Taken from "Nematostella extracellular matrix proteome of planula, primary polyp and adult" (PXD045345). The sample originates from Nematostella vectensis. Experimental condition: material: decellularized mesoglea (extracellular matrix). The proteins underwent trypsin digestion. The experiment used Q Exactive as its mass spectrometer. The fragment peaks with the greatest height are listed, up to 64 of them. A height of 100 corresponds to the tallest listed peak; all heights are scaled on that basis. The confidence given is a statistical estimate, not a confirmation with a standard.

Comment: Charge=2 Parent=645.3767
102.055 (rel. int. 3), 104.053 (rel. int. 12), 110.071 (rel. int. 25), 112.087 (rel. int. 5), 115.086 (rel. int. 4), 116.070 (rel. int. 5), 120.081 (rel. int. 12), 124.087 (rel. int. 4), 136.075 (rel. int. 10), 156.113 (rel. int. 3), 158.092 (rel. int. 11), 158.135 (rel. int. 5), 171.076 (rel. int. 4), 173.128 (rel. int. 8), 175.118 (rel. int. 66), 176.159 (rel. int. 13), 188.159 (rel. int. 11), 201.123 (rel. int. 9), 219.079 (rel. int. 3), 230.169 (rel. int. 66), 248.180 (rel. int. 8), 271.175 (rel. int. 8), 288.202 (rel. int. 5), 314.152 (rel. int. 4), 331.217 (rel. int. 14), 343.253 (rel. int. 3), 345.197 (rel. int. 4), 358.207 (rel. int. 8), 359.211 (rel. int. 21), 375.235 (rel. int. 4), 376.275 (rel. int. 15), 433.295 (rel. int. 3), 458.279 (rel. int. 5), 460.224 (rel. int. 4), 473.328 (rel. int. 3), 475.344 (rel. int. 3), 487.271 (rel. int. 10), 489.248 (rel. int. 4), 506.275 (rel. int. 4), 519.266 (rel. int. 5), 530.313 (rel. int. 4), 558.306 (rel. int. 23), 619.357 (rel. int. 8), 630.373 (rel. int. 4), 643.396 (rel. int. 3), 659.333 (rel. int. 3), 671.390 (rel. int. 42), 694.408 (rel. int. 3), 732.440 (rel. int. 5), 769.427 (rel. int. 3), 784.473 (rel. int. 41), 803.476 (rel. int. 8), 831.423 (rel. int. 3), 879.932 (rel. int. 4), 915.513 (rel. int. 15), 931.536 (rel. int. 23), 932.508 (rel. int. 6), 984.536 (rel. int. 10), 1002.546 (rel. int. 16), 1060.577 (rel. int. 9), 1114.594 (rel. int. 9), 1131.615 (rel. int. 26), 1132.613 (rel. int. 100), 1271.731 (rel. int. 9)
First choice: (+229.16)-EQALLMSIR
Assignment confidence: very strong
Mods: a TMT 6/10/11-plex tag on the N-terminus | Elemental formula: C53[13C]4H101N14[15N]O16S | Monoisotopic mass: 1288.7376 Da | Error: +1.0 ppm | Cleavages seen: 8 of 8 | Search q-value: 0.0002 | From protein: Uncharacterized protein (NEMVEDRAFT_v1g115016, A7SEA8) | Measured neutral mass: 1288.739 Da | Residues the ladder does not order: none
Marked peaks: 175.118 is y1 +R | 288.202 is y2 +I | 375.235 is y3 +S | 506.275 is y4 +M | 619.357 is y5 +L | 732.440 is y6 +L | 803.476 is y7 +A | 931.536 is y8 +Q | 359.211 is b1 +(+229.16)-E | 487.271 is b2 +Q | 558.306 is b3 +A | 671.390 is b4 +L | 784.473 is b5 +L | 915.513 is b6 +M | 1002.546 is b7 +S | 158.092 is y1-NH3 | 271.175 is y2-NH3 | 358.207 is y3-NH3 | 489.248 is y4-NH3 | 984.536 is b7-H2O | 331.217 is a1 | 530.313 is a3 | 643.396 is a4 | 173.128 is SI-CO internal | 201.123 is SI internal | 219.079 is MS internal | 102.055 is imm(E) | 104.053 is imm(M) | 112.087 is imm(R-NH3) | 230.169 is tag ion